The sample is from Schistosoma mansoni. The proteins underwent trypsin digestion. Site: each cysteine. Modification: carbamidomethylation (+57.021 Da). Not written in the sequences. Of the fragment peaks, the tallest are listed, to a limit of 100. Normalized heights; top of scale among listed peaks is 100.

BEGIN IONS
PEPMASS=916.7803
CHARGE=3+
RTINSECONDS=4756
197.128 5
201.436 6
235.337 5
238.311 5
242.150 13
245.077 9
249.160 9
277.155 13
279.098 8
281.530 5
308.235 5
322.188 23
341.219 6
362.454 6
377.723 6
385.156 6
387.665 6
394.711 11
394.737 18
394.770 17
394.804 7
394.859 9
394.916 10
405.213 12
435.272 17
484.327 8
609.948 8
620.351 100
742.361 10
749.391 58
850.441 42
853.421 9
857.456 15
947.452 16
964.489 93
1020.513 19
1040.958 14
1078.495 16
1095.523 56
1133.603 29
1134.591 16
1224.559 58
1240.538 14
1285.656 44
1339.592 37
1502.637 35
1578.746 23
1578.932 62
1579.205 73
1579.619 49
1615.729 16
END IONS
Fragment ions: 322.188 [y2], 435.272 [y3], 620.351 [y5], 749.391 [y6], 850.441 [y7], 964.489 [y8], 1095.523 [y9], 1224.559 [y10], 1339.592 [y11], 1502.637 [y12], 1615.729 [y13], 857.456 [b7], 1020.513 [b8], 1133.603 [b9], 947.452 [y8-NH3], 1078.495 [y9-NH3], 242.150 [internal-LQ], 245.077 [internal-DE], 249.160 [internal-YL-CO], 277.155 [internal-YL], 279.098 [internal-YD], 341.219 [internal-VLQ], 405.213 [internal-LQY]
Interpretation: MKQEVLQYLLYDEMNTEGQLFR
Estimated probability: 90%
Other candidates: none in contention
Molecular formula: C122H190N30O38S2 | Monoisotopic mass: 2747.3299 Da | Error: -3.9 ppm | Matched intensity: 60% | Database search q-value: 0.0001 | Species: Schistosoma mansoni | Observed mass: 2747.319 Da